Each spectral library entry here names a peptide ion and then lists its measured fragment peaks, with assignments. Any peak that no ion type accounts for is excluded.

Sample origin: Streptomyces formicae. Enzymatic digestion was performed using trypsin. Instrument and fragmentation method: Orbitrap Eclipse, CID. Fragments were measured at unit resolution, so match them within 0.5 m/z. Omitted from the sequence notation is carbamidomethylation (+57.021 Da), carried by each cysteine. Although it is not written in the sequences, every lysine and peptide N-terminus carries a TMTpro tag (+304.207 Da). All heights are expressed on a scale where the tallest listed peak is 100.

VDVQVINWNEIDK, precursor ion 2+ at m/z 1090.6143
(404.32; 16) [b1], (451.39; 55) [y1], (519.34; 51) [b2], (566.38; 27) [y2], (618.43; 24) [b3], (679.47; 21) [y3], (746.48; 53) [b4], (747.43; 8) [b4 isotope], (790.49; 5) [y4-H2O], (808.50; 17) [y4]
(817.51; 7) [a5], (845.53; 74) [b5], (846.51; 12) [b5 isotope], (922.55; 42) [y5], (923.53; 7) [y5 isotope], (958.60; 89) [b6], (959.59; 18) [b6 isotope], (1044.68; 5) [a7], (1072.75; 53) [b7], (1073.69; 21) [b7 isotope]
(1108.61; 31) [y6], (1109.57; 7) [y6 isotope], (1205.62; 12) [y7-NH3], (1222.64; 100) [y7], (1223.62; 28) [y7 isotope], (1230.71; 7) [a8], (1258.70; 36) [b8], (1259.71; 11) [b8 isotope], (1318.66; 6) [y8-NH3], (1335.71; 72) [y8]
(1336.72; 22) [y8 isotope], (1372.74; 16) [b9], (1373.72; 7) [b9 isotope], (1434.81; 37) [y9], (1435.80; 11) [y9 isotope], (1501.77; 34) [b10], (1502.75; 11) [b10 isotope], (1545.79; 12) [y10-NH3], (1562.88; 34) [y10], (1563.86; 11) [y10 isotope]
(1614.84; 30) [b11], (1615.86; 12) [b11 isotope], (1644.87; 5) [y11-NH3], (1661.89; 54) [y11], (1662.91; 18) [y11 isotope], (1712.85; 10) [b12-NH3], (1729.86; 70) [b12], (1730.85; 27) [b12 isotope], (1759.87; 6) [y12-NH3], (1776.91; 34) [y12]
(1777.90; 14) [y12 isotope]
ID confidence: firm